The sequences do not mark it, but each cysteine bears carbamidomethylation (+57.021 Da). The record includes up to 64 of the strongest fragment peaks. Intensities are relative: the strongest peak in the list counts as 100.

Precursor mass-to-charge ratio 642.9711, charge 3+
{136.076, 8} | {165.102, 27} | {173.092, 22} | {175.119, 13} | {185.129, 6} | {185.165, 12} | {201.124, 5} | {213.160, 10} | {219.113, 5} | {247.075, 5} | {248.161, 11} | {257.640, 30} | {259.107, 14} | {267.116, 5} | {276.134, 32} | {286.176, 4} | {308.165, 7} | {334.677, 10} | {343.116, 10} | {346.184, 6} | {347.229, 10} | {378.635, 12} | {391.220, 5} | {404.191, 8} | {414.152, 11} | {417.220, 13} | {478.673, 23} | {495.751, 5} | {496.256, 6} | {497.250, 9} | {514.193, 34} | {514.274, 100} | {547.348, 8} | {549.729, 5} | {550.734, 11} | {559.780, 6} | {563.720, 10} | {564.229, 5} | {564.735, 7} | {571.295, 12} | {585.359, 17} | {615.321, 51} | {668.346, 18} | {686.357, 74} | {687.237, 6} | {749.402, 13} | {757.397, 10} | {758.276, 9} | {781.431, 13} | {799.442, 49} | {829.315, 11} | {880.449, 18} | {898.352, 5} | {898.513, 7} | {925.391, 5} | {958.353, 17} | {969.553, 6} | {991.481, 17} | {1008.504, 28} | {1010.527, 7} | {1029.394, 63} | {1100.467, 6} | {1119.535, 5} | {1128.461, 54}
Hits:
1. MDDSTHAAEAVIATPAGNR | almost certain
Formula: C78H127N25O30S
Matched intensity: 61%
Bond coverage: 13 of 18
Source protein: Polyribonucleotide nucleotidyltransferase (pnp, Q0RDT1)
Protein positions: 1-19
Organism: Frankia alni
Precursor neutral mass: 1925.891 Da
Order taken from the database: M1-D2, D3-H6, G17-N18
Fragment ions:
175.119	y1
346.184	y3
417.220	y4
514.274	y5
257.640	y5(2+)
615.321	y6
308.165	y6(2+)
686.357	y7
799.442	y8
898.513	y9
969.553	y10
247.075	b2
687.237	b6
758.276	b7
829.315	b8
958.353	b9
1029.394	b10
1128.461	b11
564.735	b11(2+)
497.250	y5-NH3
668.346	y7-H2O
334.677	y7-H2O(2+)
781.431	y8-H2O
391.220	y8-H2O(2+)
1100.467	a11
173.092	int. AT
185.129	int. IA
185.165	int. VI-CO
213.160	int. VI
286.176	int. IAT

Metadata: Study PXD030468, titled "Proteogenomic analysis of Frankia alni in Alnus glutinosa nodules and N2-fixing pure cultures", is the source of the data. Taxonomy: Frankia alni. Sample conditions: strain: ACN14a. The digestion used trypsin. Note that the instrument was Q Exactive HF.